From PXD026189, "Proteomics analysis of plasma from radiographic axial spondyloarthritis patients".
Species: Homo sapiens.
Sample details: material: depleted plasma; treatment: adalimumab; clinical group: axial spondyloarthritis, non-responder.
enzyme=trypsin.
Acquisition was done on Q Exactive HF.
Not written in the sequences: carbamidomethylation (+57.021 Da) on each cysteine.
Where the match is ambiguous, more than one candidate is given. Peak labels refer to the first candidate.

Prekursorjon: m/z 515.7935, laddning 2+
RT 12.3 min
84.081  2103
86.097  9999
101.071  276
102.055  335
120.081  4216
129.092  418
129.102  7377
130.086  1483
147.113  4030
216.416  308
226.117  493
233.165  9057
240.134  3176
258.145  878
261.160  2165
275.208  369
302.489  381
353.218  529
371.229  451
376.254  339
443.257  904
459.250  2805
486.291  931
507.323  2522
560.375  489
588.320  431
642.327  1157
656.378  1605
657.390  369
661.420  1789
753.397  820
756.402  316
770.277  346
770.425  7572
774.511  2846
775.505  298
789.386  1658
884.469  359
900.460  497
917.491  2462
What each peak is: imm L/I = 86.097 | a2 = 233.165 | y7 = 770.425 | y1-H2O = 129.102 | imm F = 120.081 | y1 = 147.113 | y8++ = 459.250 | y8 = 917.491 | b2 = 261.160 | imm K-NH3 = 84.081 | y6 = 656.378 | y1-NH3 = 130.086 | y4 = 443.257 | y2-NH3 = 258.145 | y7-NH3 = 753.397 | y8-NH3 = 900.460 | b5 = 588.320 | b8 = 884.469 | b7 = 756.402 | imm Q = 101.071
Possible identities:
1. IFNGRPAQK (confidence 0.99)
PTMs: none | Elemental formula: C46H75N15O12 | Precursor mass error: +0.5 ppm | Share of listed intensity explained: 76% | Backbone bonds with an ion: 6 of 8 | Protein match: Mannan-binding lectin serine protease 1 (MASP1, P48740) | Position in protein: 449-457 | Protein's organism: Homo sapiens | Order taken from the database: G4-R5, P6-A7